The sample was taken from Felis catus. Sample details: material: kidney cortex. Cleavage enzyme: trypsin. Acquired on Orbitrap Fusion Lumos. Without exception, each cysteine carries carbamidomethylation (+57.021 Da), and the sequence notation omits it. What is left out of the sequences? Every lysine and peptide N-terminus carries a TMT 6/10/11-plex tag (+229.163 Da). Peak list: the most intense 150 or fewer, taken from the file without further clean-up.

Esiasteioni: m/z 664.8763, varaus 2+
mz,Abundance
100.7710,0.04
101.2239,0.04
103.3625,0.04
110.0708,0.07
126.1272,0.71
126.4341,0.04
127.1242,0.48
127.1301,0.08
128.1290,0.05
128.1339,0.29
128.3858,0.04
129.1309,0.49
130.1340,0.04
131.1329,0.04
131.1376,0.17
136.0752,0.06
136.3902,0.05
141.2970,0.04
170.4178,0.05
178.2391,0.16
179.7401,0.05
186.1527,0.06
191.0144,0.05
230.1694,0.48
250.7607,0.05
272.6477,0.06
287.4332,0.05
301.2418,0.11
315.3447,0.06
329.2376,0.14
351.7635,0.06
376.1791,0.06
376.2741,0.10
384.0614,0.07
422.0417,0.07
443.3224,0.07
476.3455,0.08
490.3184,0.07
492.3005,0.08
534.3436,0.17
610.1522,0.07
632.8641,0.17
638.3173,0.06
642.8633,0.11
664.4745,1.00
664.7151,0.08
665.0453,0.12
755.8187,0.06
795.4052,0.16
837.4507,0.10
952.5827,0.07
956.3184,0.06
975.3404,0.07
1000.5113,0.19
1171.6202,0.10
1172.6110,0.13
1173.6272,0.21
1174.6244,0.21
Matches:
- VYSTDTGK [very strong, 99%]
Precursor error: -0.7 ppm; Intensity explained: 50%; Protein: LPS responsive beige-like anchor protein (LRBA, A0ABI7YHW0); Residues: 2630-2637; Protein's organism: Felis catus
What each peak is:
tag reporter: 126.13
tag reporter: 127.12
tag reporter: 127.13
tag reporter: 128.13
tag reporter: 128.13
tag reporter: 129.13
tag reporter: 130.13
tag reporter: 131.13
tag reporter: 131.14
Imm-Y: 136.08
cleaved tag: 230.17
a1: 301.24
b1: 329.24
y1: 376.27
b2: 492.30
y3: 534.34
b5: 795.41
y6: 837.45
y7: 1000.51